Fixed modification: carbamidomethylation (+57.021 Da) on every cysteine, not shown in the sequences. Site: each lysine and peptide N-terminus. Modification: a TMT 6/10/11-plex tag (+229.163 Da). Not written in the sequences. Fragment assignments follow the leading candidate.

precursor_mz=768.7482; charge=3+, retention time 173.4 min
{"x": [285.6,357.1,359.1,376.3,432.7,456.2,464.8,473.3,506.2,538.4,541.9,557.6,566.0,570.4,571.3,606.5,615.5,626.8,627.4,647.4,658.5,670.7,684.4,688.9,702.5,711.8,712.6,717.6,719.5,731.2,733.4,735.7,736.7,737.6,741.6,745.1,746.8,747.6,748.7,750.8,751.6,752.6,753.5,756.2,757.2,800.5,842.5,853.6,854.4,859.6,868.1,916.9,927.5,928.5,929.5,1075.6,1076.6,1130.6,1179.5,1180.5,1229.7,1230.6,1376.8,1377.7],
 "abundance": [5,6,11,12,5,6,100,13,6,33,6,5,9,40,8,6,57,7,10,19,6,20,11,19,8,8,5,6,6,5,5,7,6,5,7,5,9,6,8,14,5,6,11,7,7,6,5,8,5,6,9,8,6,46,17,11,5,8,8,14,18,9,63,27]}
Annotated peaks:
mz,ion
376.3,y1+ +K
473.3,y2+ +P
570.4,y3+ +P
684.4,y4+ +N
928.5,y6+ +PM(ox)
464.8,y6++
1075.6,y7+ +F
538.4,y7++
800.5,b5+
1130.6,b8+ +SDQ
566.0,b8++
1229.7,b9+ +V
615.5,b9++
1376.8,b10+ +F
688.9,b10++
868.1,b13++ +PM(ox)N
606.5,b9-H2O++
658.5,a4+
571.3,y3+ isotope
929.5,y6+ isotope
1076.6,y7+ isotope
1230.6,b9+ isotope
1377.7,b10+ isotope
Sequences that fit:
1. ELTLNSDQVFPM(ox)NPPK (prob. 99%)
Chemical formula: C97[13C]8H168N22[15N]2O31S; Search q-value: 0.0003; Protein: Myosin, heavy polypeptide 13, skeletal muscle (Myh13, B1AR69); Residues: 69-84; Species: Mus musculus; Observed mass: 2303.223 Da; Order not shown by the fragments: E1-N5, S6-Q8, P11-M12

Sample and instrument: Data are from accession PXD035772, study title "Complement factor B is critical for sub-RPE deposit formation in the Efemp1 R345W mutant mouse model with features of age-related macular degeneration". Source species: Mus musculus. The proteins were cleaved with trypsin. Fragmentation: CID; instrument: Orbitrap Fusion Lumos. Fragments were measured at unit resolution, so match them within 0.5 m/z.